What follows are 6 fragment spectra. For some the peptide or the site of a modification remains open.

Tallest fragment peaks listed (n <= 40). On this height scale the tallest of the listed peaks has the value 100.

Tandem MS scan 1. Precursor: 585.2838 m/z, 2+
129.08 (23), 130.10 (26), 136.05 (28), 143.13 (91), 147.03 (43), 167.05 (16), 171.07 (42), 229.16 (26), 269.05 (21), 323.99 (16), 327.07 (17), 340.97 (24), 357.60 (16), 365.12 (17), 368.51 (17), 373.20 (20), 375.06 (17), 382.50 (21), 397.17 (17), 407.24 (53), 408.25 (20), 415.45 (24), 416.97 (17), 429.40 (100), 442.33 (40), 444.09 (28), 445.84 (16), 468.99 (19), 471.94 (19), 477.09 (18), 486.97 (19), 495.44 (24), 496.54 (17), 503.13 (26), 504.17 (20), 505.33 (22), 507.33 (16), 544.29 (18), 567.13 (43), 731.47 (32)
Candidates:
  GLTS(+79.97)PINPYK | medium
  GLT(+79.97)SPINPYK | very low
Positional isomers that this scan does not fully resolve.
Source protein: Zinc finger E-box-binding homeobox 2 (Zeb2, Q9R0G7)
Measured neutral mass: 1168.553 Da
Labelled peaks (best match): y(1)-H2O 129.08 | y(1)-NH3 130.10 | immonium Y 136.05 | a(2) 143.13 | y(1) 147.03 | b(2) 171.07 | y(3) 407.24 | y(3) isotope 408.25 | y(6) 731.47

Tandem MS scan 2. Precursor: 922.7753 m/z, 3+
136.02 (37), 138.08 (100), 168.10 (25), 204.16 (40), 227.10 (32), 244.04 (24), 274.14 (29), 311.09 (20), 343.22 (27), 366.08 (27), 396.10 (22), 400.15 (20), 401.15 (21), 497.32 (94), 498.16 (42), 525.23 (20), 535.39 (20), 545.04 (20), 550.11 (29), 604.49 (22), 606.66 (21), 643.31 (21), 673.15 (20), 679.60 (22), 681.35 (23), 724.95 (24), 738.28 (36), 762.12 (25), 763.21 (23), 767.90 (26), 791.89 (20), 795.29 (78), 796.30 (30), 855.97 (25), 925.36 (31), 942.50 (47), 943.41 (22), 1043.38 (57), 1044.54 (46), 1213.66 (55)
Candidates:
  GPRPGSLDYS(+79.97)SGEGLGLTFGGPSPGPVK | low
  GPRPGSLDYSS(+79.97)GEGLGLTFGGPSPGPVK | very low
  GPRPGS(+79.97)LDYSSGEGLGLTFGGPSPGPVK | very low
Positional isomers that this scan does not fully resolve.
Source protein: SH3 and multiple ankyrin repeat domains protein 3 (Shank3, Q4ACU6)
Measured neutral mass: 2765.304 Da
Labelled peaks (best match): immonium Y 136.02 | b(3) 311.09 | y(3) 343.22 | y(4) 400.15 | y(5) 497.32 | y(5) isotope 498.16 | b(11)-H3PO4++ 550.11 | b(13)-H3PO4++ 643.31 | y(7) 681.35 | y(8) 738.28 | y(9) 795.29 | y(9) isotope 796.30 | b(9)-H2O or y(10)-NH3 925.36 | y(10) 942.50 | y(11) or b(21)++ 1043.38 | y(13) 1213.66

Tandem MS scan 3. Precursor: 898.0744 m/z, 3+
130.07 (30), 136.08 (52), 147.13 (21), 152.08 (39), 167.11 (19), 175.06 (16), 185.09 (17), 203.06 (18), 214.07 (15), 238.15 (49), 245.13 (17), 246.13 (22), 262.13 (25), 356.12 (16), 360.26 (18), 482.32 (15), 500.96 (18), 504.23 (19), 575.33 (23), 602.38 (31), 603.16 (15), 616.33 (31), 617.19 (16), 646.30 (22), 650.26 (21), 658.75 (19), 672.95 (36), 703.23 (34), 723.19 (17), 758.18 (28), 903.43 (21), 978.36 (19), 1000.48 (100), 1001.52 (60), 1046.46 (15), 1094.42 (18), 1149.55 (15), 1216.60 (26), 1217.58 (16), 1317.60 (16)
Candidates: unidentified
Measured neutral mass: 2691.201 Da

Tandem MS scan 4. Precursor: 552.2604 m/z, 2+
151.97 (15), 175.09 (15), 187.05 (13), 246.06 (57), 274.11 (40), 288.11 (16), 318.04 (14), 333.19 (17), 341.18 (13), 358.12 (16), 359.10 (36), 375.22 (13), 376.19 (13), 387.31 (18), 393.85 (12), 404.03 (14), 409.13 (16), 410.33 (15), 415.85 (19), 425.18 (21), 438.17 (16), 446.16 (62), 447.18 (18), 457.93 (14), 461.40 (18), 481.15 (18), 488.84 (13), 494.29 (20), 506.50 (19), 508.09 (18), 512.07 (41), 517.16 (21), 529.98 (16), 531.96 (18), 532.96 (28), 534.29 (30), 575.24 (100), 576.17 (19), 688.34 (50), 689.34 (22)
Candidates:
  T(+79.97)SFLEGTLR | low
  TS(+79.97)FLEGTLR | low
Positional isomers that this scan does not fully resolve.
Source protein: Unconventional myosin-X (Myo10, F8VQB6)
Measured neutral mass: 1102.506 Da
Labelled peaks (best match): y(1) 175.09 | y(2) 288.11 | b(3)-H3PO4 318.04 | b(3) 415.85 | y(4) 446.16 | y(4) isotope 447.18 | y(5) 575.24 | y(5) isotope 576.17 | y(6) 688.34 | y(6) isotope 689.34

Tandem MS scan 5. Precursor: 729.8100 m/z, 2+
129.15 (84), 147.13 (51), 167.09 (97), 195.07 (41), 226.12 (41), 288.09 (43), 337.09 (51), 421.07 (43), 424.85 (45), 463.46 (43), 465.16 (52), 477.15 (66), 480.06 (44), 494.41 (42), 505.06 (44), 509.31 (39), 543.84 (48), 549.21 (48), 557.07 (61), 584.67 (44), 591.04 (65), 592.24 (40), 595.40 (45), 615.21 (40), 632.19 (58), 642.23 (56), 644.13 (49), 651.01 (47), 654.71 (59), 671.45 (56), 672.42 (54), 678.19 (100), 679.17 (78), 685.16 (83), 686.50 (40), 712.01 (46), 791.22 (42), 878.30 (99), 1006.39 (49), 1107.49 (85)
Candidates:
  SS(+79.97)PTQSLSNSNEK | low
  S(+79.97)SPTQSLSNSNEK | very low
Positional isomers that this scan does not fully resolve.
Source protein: Proliferation marker protein Ki-67 (Mki67, E9PVX6)
Measured neutral mass: 1457.605 Da
Labelled peaks (best match): y(1) 147.13 | y(4) 477.15 | y(6) 678.19 | y(12)++ 686.50 | y(7) 791.22 | y(8) 878.30 | y(9) 1006.39 | y(10) 1107.49

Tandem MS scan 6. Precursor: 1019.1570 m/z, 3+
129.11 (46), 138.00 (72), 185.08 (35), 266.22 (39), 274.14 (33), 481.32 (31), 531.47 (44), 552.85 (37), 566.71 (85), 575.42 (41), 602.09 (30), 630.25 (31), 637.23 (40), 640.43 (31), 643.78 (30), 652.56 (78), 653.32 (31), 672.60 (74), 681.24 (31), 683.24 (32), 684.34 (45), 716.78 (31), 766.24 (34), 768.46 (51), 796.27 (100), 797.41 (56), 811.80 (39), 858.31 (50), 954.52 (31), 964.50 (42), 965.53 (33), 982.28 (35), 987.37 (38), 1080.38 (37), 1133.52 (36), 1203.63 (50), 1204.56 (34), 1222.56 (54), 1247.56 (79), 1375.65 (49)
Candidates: unknown
Measured neutral mass: 3054.449 Da

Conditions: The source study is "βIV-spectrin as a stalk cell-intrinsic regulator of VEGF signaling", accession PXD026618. Material from Mus musculus was analysed. The peptides were measured on Orbitrap Fusion Lumos. Fragment tolerance: 0.5 m/z.